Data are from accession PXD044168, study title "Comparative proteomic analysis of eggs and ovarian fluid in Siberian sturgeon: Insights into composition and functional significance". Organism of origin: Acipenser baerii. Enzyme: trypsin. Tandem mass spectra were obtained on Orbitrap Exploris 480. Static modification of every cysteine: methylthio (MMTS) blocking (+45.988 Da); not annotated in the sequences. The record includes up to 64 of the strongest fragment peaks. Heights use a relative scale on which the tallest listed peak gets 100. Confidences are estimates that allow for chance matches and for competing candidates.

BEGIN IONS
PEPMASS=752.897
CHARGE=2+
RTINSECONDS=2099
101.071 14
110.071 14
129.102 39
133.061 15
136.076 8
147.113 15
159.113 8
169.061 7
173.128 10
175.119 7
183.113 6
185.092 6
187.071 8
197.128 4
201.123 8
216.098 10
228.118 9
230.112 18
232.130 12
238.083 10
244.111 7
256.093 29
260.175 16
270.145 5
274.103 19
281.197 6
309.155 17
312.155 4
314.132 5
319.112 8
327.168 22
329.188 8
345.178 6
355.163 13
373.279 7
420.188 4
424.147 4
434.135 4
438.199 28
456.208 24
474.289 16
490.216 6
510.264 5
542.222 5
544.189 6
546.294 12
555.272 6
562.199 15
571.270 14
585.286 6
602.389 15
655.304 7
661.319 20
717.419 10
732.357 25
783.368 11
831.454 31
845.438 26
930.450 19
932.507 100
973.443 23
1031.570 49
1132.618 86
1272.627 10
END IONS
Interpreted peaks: 147.113 y1 +K, 373.279 y3 +IL, 602.389 y6 +GAT, 717.419 y7 +D, 831.454 y8 +N, 932.507 y9 +T, 1031.570 y10 +V, 1132.618 y11 +T, 187.071 b2 +EG, 274.103 b3 +S, 129.102 y1-H2O, 169.061 b2-H2O, 256.093 b3-H2O, 355.163 b4-H2O, 456.208 b5-H2O, 555.272 b6-H2O, 173.128 internal VT-CO, 183.113 internal VT-H2O, 201.123 internal VT, 216.098 internal TN, 230.112 internal GAT, 345.178 internal GSVT
Ranked matches:
#1 EGSVTVTNDGATILK (confidence 99%)
Formula: C63H109N17O25; Share of listed intensity explained: 52%; Backbone bonds with an ion: 10 of 14; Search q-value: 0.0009; Residues whose order the peaks leave open: E1-G2, G10-T12